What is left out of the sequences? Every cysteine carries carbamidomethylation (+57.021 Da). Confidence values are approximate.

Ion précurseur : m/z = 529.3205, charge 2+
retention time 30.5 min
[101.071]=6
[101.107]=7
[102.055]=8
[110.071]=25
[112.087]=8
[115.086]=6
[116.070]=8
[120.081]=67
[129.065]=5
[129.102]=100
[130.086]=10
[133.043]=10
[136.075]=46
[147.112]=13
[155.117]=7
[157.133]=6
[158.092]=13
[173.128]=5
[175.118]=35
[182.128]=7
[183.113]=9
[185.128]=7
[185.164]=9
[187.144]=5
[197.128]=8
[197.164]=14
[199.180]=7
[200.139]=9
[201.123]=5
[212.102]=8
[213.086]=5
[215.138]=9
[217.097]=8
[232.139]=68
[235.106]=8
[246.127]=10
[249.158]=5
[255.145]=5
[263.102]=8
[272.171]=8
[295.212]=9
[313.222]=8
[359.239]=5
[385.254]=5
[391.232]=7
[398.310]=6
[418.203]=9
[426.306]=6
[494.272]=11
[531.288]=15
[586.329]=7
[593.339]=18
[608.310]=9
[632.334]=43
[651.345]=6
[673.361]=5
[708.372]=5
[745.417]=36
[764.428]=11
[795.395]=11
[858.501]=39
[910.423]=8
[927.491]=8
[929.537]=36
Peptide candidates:
#1 KALLTLADGR 99%
Elemental formula: C46H84N14O14
Mass error: -2.5 ppm
Explained intensity: 39%
Backbone bonds with an ion: 8 of 9
Source protein: Annexin A3 (ANXA3, P12429)
Location: 154-163
Taxon: Homo sapiens
Neutral mass: 1056.626 Da
Residues whose order the peaks leave open: A7-D8
Peak labels: 101.107 is a1 | 112.087 is R-NH3 immonium | 158.092 is y1-NH3 | 175.118 is y1 | 182.128 is b2-H2O | 183.113 is b2-NH3 | 200.139 is b2 | 232.139 is y2 | 295.212 is b3-H2O | 313.222 is b3 | 398.310 is a4 | 418.203 is y4 | 426.306 is b4 | 531.288 is y5 | 632.334 is y6 | 745.417 is y7 | 858.501 is y8 | 929.537 is y9
Likely also present: KYLYEIAR (2+), giving 359.239 is y3 | 651.345 is y5 | 764.428 is y6 | 927.491 is y7

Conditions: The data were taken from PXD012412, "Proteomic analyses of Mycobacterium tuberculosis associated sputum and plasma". The study's record names Mycobacterium tuberculosis and Homo sapiens. Recorded for this sample: extract: FASP tryptic digest. The proteins underwent trypsin digestion. MS instrument: Q Exactive | fragmentation: HCD.